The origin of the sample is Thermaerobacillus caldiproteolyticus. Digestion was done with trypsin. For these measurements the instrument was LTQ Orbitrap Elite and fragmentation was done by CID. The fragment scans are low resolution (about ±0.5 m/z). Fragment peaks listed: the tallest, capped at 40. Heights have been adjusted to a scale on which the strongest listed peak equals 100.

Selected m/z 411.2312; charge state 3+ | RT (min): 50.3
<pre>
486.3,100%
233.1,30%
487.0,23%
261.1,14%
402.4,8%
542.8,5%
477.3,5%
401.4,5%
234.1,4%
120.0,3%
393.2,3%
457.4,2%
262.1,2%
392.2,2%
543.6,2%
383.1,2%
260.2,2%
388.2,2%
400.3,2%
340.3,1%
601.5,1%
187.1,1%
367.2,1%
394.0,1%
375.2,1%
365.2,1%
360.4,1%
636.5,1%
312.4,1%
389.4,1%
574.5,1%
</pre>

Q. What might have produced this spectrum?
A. FIGDVVGSPGRK
ID confidence: 0.99
Not ruled out: none

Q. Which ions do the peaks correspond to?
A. 457.4: y4+ | 486.3: y10++ | 542.8: y11++ | 261.1: b2+ | 477.3: y10-H2O++ | 233.1: a2+